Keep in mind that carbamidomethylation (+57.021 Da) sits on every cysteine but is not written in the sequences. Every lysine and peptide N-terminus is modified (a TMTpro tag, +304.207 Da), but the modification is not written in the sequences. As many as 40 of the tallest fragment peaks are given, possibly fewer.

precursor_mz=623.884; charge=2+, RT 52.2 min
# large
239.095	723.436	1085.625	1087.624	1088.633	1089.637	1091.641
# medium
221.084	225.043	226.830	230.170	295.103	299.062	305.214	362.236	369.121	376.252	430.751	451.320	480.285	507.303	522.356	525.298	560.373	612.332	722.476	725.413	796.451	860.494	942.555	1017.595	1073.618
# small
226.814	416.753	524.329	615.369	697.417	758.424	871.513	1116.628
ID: AIAYHVLR (confidence 99%)
Modified residues: only the fixed ones; Formula: C52[13C]7H96N14[15N]2O13; Calculated monoisotopic mass: 1245.7518 Da; Backbone bonds with an ion: 6 of 7; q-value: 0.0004; From protein: Putative Mg chelatase (Bd2797, Q6MJI0); Protein positions: 313-320; Organism: Bdellovibrio bacteriovorus; Precursor neutral mass: 1245.753 Da
Peak assignments:
305.214 whole tag
376.252 b1+
430.751 b5++
480.285 b6++
507.303 y4-NH3+
524.329 y4+
560.373 b3+
615.369 prec-NH3++
723.436 b4+
758.424 y6+
860.494 b5+
871.513 y7+

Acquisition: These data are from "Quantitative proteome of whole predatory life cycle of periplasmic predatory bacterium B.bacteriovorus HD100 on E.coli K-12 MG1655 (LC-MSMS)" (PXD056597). The biological material was derived from Bdellovibrio bacteriovorus HD100. Recorded for this sample: strain: HD100 and K-12 MG1655; material: cell pellet; genotype: wild type; medium: Ca/HEPES buffer. Proteolysis was carried out with trypsin. Analysis was carried out on Orbitrap Fusion Lumos.